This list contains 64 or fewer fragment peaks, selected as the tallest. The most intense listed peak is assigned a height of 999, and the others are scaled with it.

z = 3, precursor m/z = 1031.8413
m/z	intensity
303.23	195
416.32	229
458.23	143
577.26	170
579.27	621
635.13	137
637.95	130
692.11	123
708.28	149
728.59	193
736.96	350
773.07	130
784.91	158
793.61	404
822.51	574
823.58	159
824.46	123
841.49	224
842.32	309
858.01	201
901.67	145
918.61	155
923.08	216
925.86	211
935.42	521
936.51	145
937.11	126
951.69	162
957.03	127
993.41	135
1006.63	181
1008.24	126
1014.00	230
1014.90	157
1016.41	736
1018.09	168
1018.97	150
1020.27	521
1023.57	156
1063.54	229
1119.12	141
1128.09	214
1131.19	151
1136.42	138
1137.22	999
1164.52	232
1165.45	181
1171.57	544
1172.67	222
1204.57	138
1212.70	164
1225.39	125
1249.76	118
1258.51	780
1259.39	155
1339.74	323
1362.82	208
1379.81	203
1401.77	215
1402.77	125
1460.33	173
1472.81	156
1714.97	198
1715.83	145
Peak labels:
y_2	303.23
y_3	416.32
y_4	579.27
y_5	708.28
y_6	822.51
y_7	935.42
y_8	1063.54
y_9	1164.52
y_11	1379.81
b_2	458.23
b_8	1171.57
b_10	1401.77
b_11	1472.81
b_11++	736.96
b_12++	793.61
b_13	1714.97
b_13++	858.01
b_14++	901.67
b_16++	1016.41
b_18++	1136.42
b_20++	1258.51
b_21++	1339.74
b_23++	1460.33
a_3	577.26
y_6 isotope	823.58
y_7 isotope	936.51
y_9 isotope	1165.45
b_8 isotope	1172.67
b_10 isotope	1402.77
b_13 isotope	1715.83
Ranked matches:
- [TMT6plex]-EVFGNM[Oxidation]TFTEALESQTQINEYLQR (0.99)
Modified residues: a TMT 6/10/11-plex tag on the N-terminus and oxidation on M6
Chemical formula: C132[13C]4H210N33[15N]O46S
Calculated mass: 3092.4964 Da
Explained intensity: 56%
Backbone bonds with an ion: 16 of 23
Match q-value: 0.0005
Precursor neutral mass: 3092.502 Da
Order not shown by the fragments: E1-V2, F3-F8, T9-E10

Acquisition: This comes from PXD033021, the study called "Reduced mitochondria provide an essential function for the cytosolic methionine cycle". Source species: Paratrimastix pyriformis. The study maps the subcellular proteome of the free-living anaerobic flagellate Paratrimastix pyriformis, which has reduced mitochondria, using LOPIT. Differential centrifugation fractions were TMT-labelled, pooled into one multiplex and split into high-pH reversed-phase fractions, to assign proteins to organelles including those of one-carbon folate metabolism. Sample details: material: cells; tmt channels: differential centrifugation subcellular fractions (LOPIT). Cleavage enzyme: trypsin. Data were collected with CID fragmentation on Orbitrap Fusion. Fragment tolerance: 0.5 m/z.